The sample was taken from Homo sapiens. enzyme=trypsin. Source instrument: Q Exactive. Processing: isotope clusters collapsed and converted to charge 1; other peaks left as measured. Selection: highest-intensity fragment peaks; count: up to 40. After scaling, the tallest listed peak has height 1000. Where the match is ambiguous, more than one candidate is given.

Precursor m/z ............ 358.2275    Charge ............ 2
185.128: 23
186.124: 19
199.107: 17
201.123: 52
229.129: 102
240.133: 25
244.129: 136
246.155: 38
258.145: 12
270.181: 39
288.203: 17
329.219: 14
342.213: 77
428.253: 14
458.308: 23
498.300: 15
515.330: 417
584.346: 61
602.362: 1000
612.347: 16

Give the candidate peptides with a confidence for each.
1. ISGVIAR | confident

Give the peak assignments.
internal-IA = 185.128, b2+ = 201.123, y2-NH3+ = 229.129, b3-H2O+ = 240.133, internal-SGV = 244.129, y2+ = 246.155, b3+ = 258.145, internal-GVI = 270.181, y3-NH3+ = 342.213, y4+ = 458.308, y5-NH3+ = 498.300, y5+ = 515.330, y6-H2O+ = 584.346, y6+ = 602.362

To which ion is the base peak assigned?
That's y6+ at m/z 602.362, in other words the last 6 residues (SGVIAR), charge 1+.

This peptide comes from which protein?
Death-associated protein 1 (DAP, P51397), residues 59 to 65.

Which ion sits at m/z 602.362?
What appears at m/z 602.362 is y6+, namely the last 6 residues (SGVIAR), charge 1+.